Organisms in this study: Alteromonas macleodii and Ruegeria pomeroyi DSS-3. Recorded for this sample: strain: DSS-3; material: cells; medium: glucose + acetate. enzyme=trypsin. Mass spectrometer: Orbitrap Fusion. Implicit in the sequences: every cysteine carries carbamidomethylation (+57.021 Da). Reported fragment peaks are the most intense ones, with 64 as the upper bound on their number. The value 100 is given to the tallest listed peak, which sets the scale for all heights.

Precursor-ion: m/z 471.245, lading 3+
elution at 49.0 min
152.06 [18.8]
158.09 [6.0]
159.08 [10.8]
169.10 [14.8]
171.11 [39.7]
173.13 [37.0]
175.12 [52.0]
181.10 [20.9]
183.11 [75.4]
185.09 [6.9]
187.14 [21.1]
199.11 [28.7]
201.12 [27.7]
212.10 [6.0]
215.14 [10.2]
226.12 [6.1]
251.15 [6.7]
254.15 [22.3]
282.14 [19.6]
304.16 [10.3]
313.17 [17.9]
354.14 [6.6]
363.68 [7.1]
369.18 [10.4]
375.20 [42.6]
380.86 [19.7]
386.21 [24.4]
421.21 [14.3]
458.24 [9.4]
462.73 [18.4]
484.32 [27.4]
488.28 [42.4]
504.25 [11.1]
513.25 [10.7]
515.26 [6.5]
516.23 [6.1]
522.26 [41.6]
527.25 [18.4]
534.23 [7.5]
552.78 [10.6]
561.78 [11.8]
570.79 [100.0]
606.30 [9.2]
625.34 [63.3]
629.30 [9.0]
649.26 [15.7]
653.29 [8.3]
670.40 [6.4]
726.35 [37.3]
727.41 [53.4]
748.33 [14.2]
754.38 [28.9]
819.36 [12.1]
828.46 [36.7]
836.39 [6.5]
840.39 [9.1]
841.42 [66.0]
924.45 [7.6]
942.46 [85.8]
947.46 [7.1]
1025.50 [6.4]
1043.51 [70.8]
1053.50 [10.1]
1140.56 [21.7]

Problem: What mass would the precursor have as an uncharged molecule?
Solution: Neutral mass: 1410.713 Da; formula: (m/z − 1.00728) × 3.

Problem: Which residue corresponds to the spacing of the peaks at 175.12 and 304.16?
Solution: The gap is 129.04, which matches glutamate (E), residue mass 129.04.

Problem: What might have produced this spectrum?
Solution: ISAPTTSEHLAER (0.99)

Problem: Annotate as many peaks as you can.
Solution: 158.09 y1-NH3 | 159.08 int(SA) | 169.10 int(AP) | 171.11 int(PT-CO) | 173.13 a2 | 175.12 y1 | 181.10 int(PT-H2O) | 183.11 b2-H2O | 199.11 int(PT) | 201.12 b2 | 251.15 int(HL) | 254.15 b3-H2O | 304.16 y2 | 313.17 y5 2+ | 354.14 int(SEH) | 369.18 y6-NH3 2+ | 375.20 y3 | 380.86 y10 3+ | 421.21 y7 2+ | 488.28 y4 | 513.25 y9-H2O 2+ | 516.23 int(PTTSE) | 522.26 y9 2+ | 561.78 y10-H2O 2+ | 570.79 y10 2+ | 606.30 y11 2+ | 625.34 y5 | 653.29 int(PTTSEH) | 754.38 y6 | 841.42 y7 | 942.46 y8 | 1025.50 y9-H2O | 1043.51 y9 | 1140.56 y10
Probably mixed in: VDDRFDVAKNPNEPNR (4+), giving 386.21 y3 | 515.26 y4 | 629.30 y5 | 726.35 y6 | 748.33 b6 | 840.39 y7